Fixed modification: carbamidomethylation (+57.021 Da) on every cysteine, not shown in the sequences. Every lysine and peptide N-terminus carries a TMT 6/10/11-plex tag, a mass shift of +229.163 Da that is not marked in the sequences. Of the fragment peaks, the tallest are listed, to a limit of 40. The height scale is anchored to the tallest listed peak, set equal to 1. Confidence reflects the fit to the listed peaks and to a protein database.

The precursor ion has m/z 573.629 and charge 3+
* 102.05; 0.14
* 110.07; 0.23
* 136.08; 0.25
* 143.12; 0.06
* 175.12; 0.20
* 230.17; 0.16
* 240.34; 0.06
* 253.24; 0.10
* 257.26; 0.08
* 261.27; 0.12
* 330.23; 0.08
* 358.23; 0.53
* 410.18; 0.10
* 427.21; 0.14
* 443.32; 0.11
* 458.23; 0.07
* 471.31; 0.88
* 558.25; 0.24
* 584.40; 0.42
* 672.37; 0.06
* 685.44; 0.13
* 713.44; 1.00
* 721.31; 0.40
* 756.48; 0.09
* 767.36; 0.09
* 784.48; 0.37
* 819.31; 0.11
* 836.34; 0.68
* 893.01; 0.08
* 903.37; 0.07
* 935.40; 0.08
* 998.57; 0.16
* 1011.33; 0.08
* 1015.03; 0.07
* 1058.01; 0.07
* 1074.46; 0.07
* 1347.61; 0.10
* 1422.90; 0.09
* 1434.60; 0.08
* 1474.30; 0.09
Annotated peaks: [(175.12, "y1 +R"), (427.21, "y3 +HD"), (558.25, "y4 +M"), (721.31, "y5 +Y"), (836.34, "y6 +D"), (935.40, "y7 +V"), (358.23, "b1 +Q"), (471.31, "b2 +I"), (584.40, "b3 +L"), (713.44, "b4 +E"), (784.48, "b5 +A"), (998.57, "b7 +VD"), (410.18, "y3-NH3"), (819.31, "y6-NH3"), (330.23, "a1"), (443.32, "a2"), (685.44, "a4"), (756.48, "a5"), (102.05, "E immonium"), (110.07, "H immonium"), (136.08, "Y immonium"), (230.17, "whole tag")]
Sequence: QILEAVDYMHDR
Confidence in the match: 99%
Mods: only the fixed ones | Elemental formula: C72[13C]4H120N19[15N]O23S | Theoretical neutral mass: 1717.8660 Da | Share of listed intensity explained: 82% | Backbone bonds with an ion: 10 of 11 | From protein: Calcium/calmodulin-dependent protein kinase I (MGAL_10B047598, A0A8B6FF29) | Neutral mass: 1717.865 Da | Order taken from the database: H10-D11

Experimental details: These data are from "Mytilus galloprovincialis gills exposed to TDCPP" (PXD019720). Sample origin: Mytilus galloprovincialis. The sample: run type: fraction series; material: gills; mixed conditions: control, solvent control (acetone) and TDCPP 10 µg/L at 7 and 28 days; extract: high pH reversed-phase peptide fraction; fraction: fraction 3. Proteins were subjected to digestion with trypsin. The data come from LTQ Orbitrap Elite.